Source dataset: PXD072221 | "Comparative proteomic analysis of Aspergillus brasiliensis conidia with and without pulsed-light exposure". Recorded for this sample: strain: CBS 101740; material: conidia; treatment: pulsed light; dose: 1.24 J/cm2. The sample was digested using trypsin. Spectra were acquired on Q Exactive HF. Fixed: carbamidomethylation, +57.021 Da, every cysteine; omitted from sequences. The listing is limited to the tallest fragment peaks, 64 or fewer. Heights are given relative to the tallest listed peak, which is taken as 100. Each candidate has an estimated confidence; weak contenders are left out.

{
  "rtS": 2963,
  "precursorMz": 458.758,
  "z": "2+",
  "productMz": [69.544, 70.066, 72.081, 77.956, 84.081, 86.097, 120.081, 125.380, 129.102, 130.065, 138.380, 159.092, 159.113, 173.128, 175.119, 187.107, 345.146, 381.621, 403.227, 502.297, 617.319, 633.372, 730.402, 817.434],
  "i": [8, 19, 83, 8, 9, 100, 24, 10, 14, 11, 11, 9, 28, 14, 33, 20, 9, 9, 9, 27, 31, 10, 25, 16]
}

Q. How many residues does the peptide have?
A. The peptide has 8 residues.

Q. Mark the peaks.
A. 175.119 y1 +R; 403.227 y3 +LD; 502.297 y4 +V; 617.319 y5 +D; 730.402 y6 +L; 817.434 y7 +S; 187.107 b2 +VS; 159.113 a2; 72.081 V immonium; 86.097 L/I immonium

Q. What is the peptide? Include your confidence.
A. VSLDVLDR - high

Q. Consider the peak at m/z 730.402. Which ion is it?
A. At m/z 730.402 the ion is y6, which denotes the last 6 residues (LDVLDR), charge 1+.

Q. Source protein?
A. C-1-tetrahydrofolate synthase, cytoplasmic (ASPBRDRAFT_116680, A0A1L9UVK4), residues 350 to 357.